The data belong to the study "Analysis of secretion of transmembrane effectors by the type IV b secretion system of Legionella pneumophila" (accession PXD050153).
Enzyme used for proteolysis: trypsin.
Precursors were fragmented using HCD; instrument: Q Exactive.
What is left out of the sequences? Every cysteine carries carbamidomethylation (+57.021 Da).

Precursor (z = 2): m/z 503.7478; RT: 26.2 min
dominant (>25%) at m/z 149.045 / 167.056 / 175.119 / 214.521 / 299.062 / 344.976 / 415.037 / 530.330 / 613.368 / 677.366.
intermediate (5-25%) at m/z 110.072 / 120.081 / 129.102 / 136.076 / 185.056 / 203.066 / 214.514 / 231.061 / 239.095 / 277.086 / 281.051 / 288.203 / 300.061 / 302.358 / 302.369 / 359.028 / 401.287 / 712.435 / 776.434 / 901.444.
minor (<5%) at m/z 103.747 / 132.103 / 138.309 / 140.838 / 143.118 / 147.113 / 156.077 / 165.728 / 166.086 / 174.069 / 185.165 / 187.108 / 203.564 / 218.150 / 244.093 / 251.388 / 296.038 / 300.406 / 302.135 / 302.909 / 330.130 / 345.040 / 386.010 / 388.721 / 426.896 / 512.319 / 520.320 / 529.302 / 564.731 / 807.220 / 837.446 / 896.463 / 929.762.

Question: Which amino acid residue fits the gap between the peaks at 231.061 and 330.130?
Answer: For a gap of 99.069, the match is valine (V), with residue mass 99.068.

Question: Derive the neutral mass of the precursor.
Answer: Take the m/z, subtract 1.00728, multiply what remains by 2, and you get 1005.481 Da.

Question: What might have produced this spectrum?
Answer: DDVM(+15.99)EILR [firm]

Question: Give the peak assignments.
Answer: 175.12 [y1], 288.20 [y2], 401.29 [y3], 530.33 [y4], 677.37 [y5], 776.43 [y6], 388.72 [y6²⁺], 231.06 [b2], 330.13 [b3], 512.32 [y4-H2O], 613.37 [y5-CH4SO], 712.44 [y6-CH4SO], 203.07 [a2], 302.14 [a3]

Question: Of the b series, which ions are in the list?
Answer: b2 and b3.

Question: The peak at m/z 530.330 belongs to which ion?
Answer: m/z 530.330, ion y4, the last 4 residues (EILR), charge 1+.

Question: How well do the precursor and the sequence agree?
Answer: The calculated value is m/z 503.7473, and the resulting error is +0.9 ppm.

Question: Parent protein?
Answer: Protein HflC (hflC, A0A2S6FBK2), residues 150 to 157; the same sequence is also encoded elsewhere (other genes: 1).